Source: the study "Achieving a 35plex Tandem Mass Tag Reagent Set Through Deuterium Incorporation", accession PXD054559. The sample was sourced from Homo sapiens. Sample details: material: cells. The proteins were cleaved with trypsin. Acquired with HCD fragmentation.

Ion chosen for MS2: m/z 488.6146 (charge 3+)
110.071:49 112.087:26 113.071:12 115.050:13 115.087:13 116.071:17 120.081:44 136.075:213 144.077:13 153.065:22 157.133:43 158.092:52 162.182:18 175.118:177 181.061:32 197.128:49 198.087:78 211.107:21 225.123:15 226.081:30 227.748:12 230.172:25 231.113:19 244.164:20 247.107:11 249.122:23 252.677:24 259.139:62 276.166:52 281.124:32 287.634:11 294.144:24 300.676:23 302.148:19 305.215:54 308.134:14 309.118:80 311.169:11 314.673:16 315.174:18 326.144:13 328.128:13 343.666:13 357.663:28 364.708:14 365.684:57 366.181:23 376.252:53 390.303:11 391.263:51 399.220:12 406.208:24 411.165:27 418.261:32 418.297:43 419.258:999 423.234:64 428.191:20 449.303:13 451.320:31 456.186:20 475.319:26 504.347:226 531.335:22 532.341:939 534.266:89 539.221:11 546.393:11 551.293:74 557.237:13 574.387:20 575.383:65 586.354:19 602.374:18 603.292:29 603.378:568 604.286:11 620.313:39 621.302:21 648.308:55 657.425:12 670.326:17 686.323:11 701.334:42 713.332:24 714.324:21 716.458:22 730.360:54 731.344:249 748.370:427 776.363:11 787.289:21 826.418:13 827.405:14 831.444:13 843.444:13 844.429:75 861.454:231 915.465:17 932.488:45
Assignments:
112.087,immonium R-NH3
120.081,immonium F
158.092,y1-NH3
175.118,y1
198.087,internal-QS(-18.01)
231.113,internal-FT-H2O
249.122,internal-FT
259.139,y2-NH3
276.166,y2
302.148,y5-NH3++
305.215,whole tag
308.134,internal-QS(-18.01)Q-H2O
311.169,internal-IQS(-18.01)
326.144,internal-QS(-18.01)Q
365.684,y6-H2O++
366.181,y6-NH3++
391.263,a1
406.208,y3-NH3
419.258,b1
423.234,y3
504.347,a2
532.341,b2
534.266,y4-NH3
551.293,y4
575.383,a3
586.354,b3-NH3
603.292,y5-NH3
603.378,b3
620.313,y5
716.458,b4
730.360,y6-H2O
731.344,y6-NH3
748.370,y6
843.444,y7-H2O
844.429,y7-NH3
861.454,y7
915.465,y8-NH3
932.488,y8
Matches: {"(+304.21)-NIAIQS(-18.01)QFTR": "90%"}
Elemental formula: C59[13C]7H107N17[15N]2O18 | Bond coverage: 9 of 9 | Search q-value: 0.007 | Protein: Nucleoprotein TPR (TPR, P12270) | Residues: 106-115 | Protein's organism: Homo sapiens | Precursor neutral mass: 1462.822 Da | Stretches of unproven order: none